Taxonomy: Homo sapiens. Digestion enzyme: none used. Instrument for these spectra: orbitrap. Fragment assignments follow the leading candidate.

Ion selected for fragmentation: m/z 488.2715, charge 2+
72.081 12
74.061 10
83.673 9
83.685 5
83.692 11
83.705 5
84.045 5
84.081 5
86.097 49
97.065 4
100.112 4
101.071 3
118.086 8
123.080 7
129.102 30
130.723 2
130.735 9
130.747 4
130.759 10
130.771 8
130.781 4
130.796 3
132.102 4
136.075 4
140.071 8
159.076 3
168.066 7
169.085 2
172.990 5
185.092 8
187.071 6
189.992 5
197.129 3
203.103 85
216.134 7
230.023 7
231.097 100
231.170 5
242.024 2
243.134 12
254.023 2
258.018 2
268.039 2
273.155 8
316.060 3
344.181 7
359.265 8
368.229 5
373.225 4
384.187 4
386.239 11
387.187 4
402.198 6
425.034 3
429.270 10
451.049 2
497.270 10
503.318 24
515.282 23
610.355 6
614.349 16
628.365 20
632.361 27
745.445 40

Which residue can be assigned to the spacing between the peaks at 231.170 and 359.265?
The distance between the peaks is 128.095, which fits the residue mass of lysine (K), 128.095.

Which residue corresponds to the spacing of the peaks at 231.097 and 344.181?
Between the peaks lies a gap of 113.084, matching leucine or isoleucine (L/I), for which the residue mass is 113.084.

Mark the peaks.
72.081,imm(V)
74.061,a(1)
84.045,imm(E-H2O)
84.081,imm(K-NH3)
86.097,imm(L/I)
118.086,y(1)
159.076,int EG-CO
187.071,int EG
203.103,a(2)
216.134,int SK
231.097,b(2)
231.170,y(2)
243.134,int EI
273.155,int GSK
344.181,b(3)
359.265,y(3)
373.225,y(7)++
386.239,int GSKL
387.187,int IEGS
402.198,int EGSK
429.270,y(4)-NH3
503.318,y(5)
614.349,y(6)-H2O
632.361,y(6)
745.445,y(7)

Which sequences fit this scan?
* TEIEGSKLV, probability 0.99

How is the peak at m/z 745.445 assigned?
That's y(7) at m/z 745.445, in other words the last 7 residues (IEGSKLV), charge 1+.